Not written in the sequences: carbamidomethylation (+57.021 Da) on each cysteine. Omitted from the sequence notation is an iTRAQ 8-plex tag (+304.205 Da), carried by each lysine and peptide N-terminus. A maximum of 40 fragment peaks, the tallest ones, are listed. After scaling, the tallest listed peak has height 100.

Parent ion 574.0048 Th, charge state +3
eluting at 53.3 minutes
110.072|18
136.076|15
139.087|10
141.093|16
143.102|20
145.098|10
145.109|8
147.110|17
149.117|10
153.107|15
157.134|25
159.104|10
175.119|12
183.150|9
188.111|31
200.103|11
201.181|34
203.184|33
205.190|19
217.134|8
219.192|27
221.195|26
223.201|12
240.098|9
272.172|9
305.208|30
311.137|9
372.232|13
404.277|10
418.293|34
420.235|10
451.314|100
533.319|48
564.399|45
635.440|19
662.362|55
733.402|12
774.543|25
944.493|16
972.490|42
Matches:
1. LDEAE(-18.01)QLALK, 0.45
2. LDEAE(-18.01)QIALK, 0.45
Measured neutral mass: 1718.993 Da
Labelled peaks for the leading candidate: 240.098 = internal E(-18.01)Q | 418.293 = b1+ | 451.314 = y1+ | 533.319 = b2+ | 564.399 = y2+ | 635.440 = y3+ | 662.362 = b3+ | 733.402 = b4+ | 944.493 = a6+ | 972.490 = b6+

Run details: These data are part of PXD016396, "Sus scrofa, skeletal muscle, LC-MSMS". Sampled organism(s): Sus scrofa domesticus. Experimental condition: run type: fraction series; strain: Duroc x Landrace x Large White crossbred; material: longissimus dorsi skeletal muscle; multiplexed diets: control (1.31% lysine), lysine deficiency (0.83% lysine), lysine rescue, pooled reference; fraction: 14. Proteolysis was carried out with trypsin. For these measurements the instrument was Orbitrap Fusion and fragmentation was done by HCD.